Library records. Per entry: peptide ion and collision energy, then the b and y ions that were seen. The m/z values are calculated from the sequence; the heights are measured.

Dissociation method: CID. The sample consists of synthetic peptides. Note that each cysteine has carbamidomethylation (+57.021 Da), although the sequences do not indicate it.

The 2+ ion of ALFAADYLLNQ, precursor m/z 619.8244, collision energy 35
185.13: 4 "b2"
261.12: 39 "y2"
332.20: 11 "b3"
374.20: 21 "y3"
403.23: 11 "b4"
474.27: 43 "b5"
487.29: 50 "y4"
589.30: 79 "b6"
650.35: 32 "y5"
752.36: 50 "b7"
765.38: 36 "y6"
836.41: 25 "y7"
865.45: 39 "b8"
907.45: 25 "y8"
978.53: 100 "b9"
1054.52: 7 "y9"
1092.57: 18 "b10"

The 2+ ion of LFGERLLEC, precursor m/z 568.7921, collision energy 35
179.05: 19 "y1"
261.16: 18 "b2"
302.17: 3 "b5(2+)"
308.09: 27 "y2"
410.21: 5 "y6(2+)"
415.25: 1 "b7(2+)"
421.18: 13 "y3"
438.72: 2 "y7(2+)"
447.22: 5 "b4"
479.77: 4 "b8(2+)"
512.25: 10 "y8(2+)"
534.26: 9 "y4"
603.32: 12 "b5"
690.36: 9 "y5"
716.41: 18 "b6"
819.40: 4 "y6"
829.49: 78 "b7"
876.42: 100 "y7"
958.54: 68 "b8"

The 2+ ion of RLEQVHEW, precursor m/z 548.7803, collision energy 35
205.10: 4 "y1"
270.19: 4 "b2"
334.14: 3 "y2"
382.21: 40 "b6(2+)"
399.24: 4 "b3"
446.74: 100 "b7(2+)"
471.20: 10 "y3"
527.29: 9 "b4"
570.27: 2 "y4"
626.36: 22 "b5"
698.33: 2 "y5"
763.42: 32 "b6"
892.46: 4 "b7"

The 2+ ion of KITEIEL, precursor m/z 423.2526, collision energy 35
132.10: 16 "y1"
242.19: 4 "b2"
261.14: 13 "y2"
343.23: 7 "b3"
357.71: 13 "b6(2+)"
374.23: 9 "y3"
472.28: 12 "b4"
503.27: 6 "y4"
585.36: 38 "b5"
604.32: 5 "y5"
714.40: 100 "b6"

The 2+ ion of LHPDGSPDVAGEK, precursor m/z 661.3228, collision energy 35
251.15: 37 "b2"
404.21: 1 "y4"
459.72: 1 "b9(2+)"
463.23: 1 "b4"
503.28: 4 "y5"
520.25: 3 "b5"
536.25: 7 "y11(2+)"
604.78: 4 "y12(2+)"
607.28: 3 "b6"
715.36: 2 "y7"
819.36: 2 "b8"
859.42: 4 "y9"
918.43: 1 "b9"
974.44: 1 "y10"
1071.50: 100 "y11"
1175.53: 2 "b12"

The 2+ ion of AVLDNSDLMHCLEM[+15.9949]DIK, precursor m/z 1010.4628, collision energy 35
375.22: 8 "y3"
522.26: 12 "y4"
596.76: 46 "y9(2+)"
600.30: 12 "b6"
651.30: 17 "y5"
653.30: 8 "y10(2+)"
710.82: 21 "y11(2+)"
715.33: 21 "b7"
749.84: 4 "b13(2+)"
754.33: 12 "y12(2+)"
764.39: 25 "y6"
811.35: 100 "y13(2+)"
823.35: 12 "b14(2+)"
828.41: 17 "b8"
868.87: 25 "y14(2+)"
880.87: 58 "b15(2+)"
924.42: 58 "y7"
925.41: 88 "y15(2+)"
937.41: 12 "b16(2+)"
959.45: 17 "b9"
974.94: 21 "y16(2+)"
1061.48: 75 "y8"
1096.51: 38 "b10"
1192.52: 33 "y9"
1256.54: 17 "b11"
1305.60: 33 "y10"
1369.62: 21 "b12"
1420.63: 12 "y11"
1498.67: 25 "b13"
1507.66: 12 "y12"
1645.70: 8 "b14"
1736.73: 4 "y14"
1760.73: 46 "b15"
1873.81: 8 "b16"

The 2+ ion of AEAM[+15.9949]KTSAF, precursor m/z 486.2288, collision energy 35
166.09: 26 "y1"
201.09: 40 "b2"
237.12: 12 "y2"
272.12: 9 "b3"
324.16: 3 "y3"
350.67: 1 "y6(2+)"
386.19: 96 "y7(2+)"
403.69: 14 "b8(2+)"
419.16: 15 "b4"
425.20: 5 "y4"
450.71: 8 "y8(2+)"
547.25: 5 "b5"
553.30: 23 "y5"
648.30: 7 "b6"
700.33: 26 "y6"
735.33: 18 "b7"
771.37: 100 "y7"
806.37: 50 "b8"

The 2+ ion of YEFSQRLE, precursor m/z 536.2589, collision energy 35
261.14: 4 "y2"
293.11: 55 "b2"
390.21: 8 "y6(2+)"
406.19: 4 "b6(2+)"
417.25: 10 "y3"
440.18: 13 "b3"
462.73: 14 "b7(2+)"
527.21: 24 "b4"
545.30: 9 "y4"
632.34: 30 "y5"
655.27: 3 "b5"
779.40: 100 "y6"
811.37: 6 "b6"
908.45: 4 "y7"
924.46: 10 "b7"

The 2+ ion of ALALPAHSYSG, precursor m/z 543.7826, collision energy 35
163.07: 2 "y2"
185.13: 13 "b2"
256.17: 28 "b3"
326.13: 4 "y3"
337.70: 6 "b7(2+)"
359.66: 6 "y7(2+)"
369.25: 25 "b4"
381.22: 1 "b8(2+)"
413.17: 3 "y4"
416.20: 3 "y8(2+)"
451.72: 19 "y9(2+)"
462.75: 3 "b9(2+)"
466.30: 2 "b5"
506.27: 41 "b10(2+)"
508.26: 6 "y10(2+)"
621.26: 2 "y6"
674.40: 2 "b7"
718.32: 100 "y7"
761.43: 2 "b8"
831.40: 16 "y8"
902.44: 28 "y9"
924.49: 18 "b9"